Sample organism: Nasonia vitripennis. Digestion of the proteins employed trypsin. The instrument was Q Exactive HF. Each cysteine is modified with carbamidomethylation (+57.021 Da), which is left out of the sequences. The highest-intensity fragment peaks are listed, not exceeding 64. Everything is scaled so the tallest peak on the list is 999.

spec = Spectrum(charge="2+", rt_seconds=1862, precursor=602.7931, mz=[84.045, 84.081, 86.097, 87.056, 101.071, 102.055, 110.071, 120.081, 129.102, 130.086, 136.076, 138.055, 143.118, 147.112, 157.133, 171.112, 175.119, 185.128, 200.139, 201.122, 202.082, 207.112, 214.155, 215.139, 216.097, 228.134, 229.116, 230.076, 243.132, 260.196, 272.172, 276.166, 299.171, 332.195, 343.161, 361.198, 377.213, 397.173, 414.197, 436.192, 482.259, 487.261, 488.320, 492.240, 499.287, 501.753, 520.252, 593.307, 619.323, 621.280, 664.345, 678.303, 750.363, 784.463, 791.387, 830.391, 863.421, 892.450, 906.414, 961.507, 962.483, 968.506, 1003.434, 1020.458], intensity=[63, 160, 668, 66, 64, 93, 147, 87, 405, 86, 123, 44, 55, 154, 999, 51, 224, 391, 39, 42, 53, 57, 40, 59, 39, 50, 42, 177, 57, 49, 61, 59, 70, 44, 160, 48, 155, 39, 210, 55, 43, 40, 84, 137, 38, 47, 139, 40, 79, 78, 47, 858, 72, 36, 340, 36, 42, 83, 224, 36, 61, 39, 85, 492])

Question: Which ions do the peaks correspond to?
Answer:
ion	m/z
y1 +R	175.119
y2 +T	276.166
y3 +T	377.213
y4 +D	492.240
y5 +E	621.280
y6 +G	678.303
y7 +L	791.387
y8 +D	906.414
y9 +N	1020.458
b2 +AI	185.128
b3 +N	299.171
b4 +D	414.197
y9-NH3	1003.434
b4-NH3	397.173
a2	157.133
int(LG-CO)	143.118
int(LG)	171.112
int(IN-CO)	200.139
int(DL-CO)	201.122
int(ND-CO)	202.082
int(IN)	228.134
int(DL)	229.116
int(ND)	230.076
int(IND)	343.161
E-H2O immonium	84.045
L/I immonium	86.097
N immonium	87.056
E immonium	102.055

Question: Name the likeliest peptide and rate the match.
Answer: AINDLGEDTTR
ID confidence: near certain, 99%